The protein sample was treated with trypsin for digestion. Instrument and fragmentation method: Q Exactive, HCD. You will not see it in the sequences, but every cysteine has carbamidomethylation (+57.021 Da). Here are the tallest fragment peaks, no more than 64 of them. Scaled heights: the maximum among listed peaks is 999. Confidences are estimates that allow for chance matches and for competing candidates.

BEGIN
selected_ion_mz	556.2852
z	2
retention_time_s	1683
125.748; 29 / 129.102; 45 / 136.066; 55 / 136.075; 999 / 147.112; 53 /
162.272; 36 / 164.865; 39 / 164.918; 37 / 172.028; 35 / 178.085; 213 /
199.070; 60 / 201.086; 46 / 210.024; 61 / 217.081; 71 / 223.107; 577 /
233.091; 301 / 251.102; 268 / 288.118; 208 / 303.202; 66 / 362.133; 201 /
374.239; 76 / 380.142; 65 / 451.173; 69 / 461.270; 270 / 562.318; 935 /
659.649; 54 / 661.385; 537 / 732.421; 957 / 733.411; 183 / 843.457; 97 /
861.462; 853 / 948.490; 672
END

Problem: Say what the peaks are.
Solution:
* 129.102 = y1-H2O
* 136.075 = immonium Y
* 147.112 = y1
* 199.070 = SE-H2O internal
* 201.086 = EA internal
* 217.081 = SE internal
* 223.107 = a2
* 233.091 = b2-H2O
* 251.102 = b2
* 288.118 = SEA internal
* 303.202 = y3
* 362.133 = b3-H2O
* 374.239 = y4
* 380.142 = b3
* 461.270 = y5
* 562.318 = y6
* 661.385 = y7
* 732.421 = y8
* 843.457 = y9-H2O
* 861.462 = y9
* 948.490 = y10

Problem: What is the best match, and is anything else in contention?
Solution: YSEAVTSAGVK
Match confidence: almost certain, 99%
Other contenders: -